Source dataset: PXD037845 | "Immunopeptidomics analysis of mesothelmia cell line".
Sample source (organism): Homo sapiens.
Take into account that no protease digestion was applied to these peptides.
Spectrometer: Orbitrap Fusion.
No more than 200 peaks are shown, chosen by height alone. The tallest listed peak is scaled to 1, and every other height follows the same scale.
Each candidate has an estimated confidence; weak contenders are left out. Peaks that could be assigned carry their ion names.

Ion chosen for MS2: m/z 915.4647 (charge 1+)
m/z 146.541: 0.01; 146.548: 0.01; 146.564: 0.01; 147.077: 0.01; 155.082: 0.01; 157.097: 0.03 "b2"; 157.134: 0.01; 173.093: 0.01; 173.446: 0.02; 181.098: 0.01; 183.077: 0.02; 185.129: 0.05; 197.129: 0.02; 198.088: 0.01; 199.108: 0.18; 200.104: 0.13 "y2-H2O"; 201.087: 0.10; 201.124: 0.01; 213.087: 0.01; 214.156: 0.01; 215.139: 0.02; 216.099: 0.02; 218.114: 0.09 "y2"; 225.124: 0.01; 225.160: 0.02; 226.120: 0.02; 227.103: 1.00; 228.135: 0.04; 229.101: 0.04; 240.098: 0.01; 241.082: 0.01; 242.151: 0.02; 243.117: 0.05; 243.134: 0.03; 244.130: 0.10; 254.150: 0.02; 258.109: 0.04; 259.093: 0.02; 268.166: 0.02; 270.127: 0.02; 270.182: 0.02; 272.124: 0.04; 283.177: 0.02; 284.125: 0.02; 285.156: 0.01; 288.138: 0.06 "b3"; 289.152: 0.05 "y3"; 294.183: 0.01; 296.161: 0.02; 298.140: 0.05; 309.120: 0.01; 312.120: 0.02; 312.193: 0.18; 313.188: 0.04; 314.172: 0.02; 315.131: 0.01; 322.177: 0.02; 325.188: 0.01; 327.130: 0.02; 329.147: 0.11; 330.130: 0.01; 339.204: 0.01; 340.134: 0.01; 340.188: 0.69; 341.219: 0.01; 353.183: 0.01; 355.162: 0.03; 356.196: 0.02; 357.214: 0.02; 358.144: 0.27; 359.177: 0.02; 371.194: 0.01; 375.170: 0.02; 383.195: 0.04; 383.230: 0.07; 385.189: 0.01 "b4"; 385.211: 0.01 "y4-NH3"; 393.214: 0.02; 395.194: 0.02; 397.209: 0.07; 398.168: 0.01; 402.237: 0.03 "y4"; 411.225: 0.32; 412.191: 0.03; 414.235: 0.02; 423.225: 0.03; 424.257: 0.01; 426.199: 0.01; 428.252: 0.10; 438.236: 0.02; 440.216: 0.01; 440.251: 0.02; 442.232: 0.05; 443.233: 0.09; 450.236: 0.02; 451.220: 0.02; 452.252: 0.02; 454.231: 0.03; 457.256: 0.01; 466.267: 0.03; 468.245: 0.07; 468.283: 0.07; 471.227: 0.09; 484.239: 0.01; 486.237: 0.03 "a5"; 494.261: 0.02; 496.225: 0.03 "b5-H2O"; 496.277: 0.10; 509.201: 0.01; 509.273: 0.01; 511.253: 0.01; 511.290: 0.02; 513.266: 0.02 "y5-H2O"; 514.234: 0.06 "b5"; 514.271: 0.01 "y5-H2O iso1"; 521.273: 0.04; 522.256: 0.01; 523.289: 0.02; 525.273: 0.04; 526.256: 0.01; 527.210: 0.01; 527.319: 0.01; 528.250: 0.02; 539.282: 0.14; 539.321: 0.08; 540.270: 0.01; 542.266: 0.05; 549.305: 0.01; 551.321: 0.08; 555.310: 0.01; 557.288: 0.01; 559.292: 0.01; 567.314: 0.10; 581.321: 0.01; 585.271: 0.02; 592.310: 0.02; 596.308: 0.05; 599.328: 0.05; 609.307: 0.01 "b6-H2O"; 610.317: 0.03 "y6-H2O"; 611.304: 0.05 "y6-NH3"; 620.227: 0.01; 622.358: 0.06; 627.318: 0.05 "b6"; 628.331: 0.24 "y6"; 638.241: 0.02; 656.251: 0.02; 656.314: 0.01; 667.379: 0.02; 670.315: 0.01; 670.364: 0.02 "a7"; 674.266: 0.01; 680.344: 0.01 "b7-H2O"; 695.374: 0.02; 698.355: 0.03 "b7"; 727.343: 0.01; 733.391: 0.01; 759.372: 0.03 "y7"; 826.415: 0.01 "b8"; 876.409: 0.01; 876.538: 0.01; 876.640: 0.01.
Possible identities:
#1 GVMPEIAQA 90%
PTMs: none
Theoretical neutral mass: 914.4532 Da
Explained intensity: 14%
Backbone bonds with an ion: 7 of 8
Protein: ATP-dependent RNA helicase DDX1 (DDX1, Q92499)
Position in protein: 8-16
Protein's organism: Homo sapiens
Order not shown by the fragments: G1-V2